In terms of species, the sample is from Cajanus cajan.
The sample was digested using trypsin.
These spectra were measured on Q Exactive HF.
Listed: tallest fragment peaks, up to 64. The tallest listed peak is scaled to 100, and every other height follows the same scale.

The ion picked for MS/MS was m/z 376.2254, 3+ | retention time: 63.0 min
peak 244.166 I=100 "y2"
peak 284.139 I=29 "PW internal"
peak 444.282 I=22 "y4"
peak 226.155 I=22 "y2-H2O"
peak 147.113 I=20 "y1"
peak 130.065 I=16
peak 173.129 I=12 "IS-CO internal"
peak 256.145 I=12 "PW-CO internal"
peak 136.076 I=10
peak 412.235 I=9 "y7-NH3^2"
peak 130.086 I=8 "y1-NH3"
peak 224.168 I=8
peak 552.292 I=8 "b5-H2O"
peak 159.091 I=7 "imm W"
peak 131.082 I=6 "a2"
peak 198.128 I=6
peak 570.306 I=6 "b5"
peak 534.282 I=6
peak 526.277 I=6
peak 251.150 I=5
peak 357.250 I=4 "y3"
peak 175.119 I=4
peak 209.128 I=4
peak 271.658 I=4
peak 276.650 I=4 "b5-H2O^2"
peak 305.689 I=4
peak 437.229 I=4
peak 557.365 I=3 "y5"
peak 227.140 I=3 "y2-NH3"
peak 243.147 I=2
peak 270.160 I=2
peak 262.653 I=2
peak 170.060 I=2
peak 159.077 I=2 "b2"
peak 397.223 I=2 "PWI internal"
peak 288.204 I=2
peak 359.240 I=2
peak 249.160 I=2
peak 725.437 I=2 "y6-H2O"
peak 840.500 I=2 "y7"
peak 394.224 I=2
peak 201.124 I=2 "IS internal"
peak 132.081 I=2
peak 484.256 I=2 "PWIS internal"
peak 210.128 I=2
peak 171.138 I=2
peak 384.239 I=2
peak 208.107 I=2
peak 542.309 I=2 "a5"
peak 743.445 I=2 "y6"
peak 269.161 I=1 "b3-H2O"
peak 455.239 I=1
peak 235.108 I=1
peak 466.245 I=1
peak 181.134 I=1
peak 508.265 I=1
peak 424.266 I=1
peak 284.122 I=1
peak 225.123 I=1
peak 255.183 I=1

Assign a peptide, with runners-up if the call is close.
GTKPWISLPK
Est. probability: 99%

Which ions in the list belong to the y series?
y1, y2, y3, y4, y5, y6 and y7.

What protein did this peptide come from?
40S ribosomal protein S4-2 (KK1_042444, A0A151R1Q0), residues 231 to 240.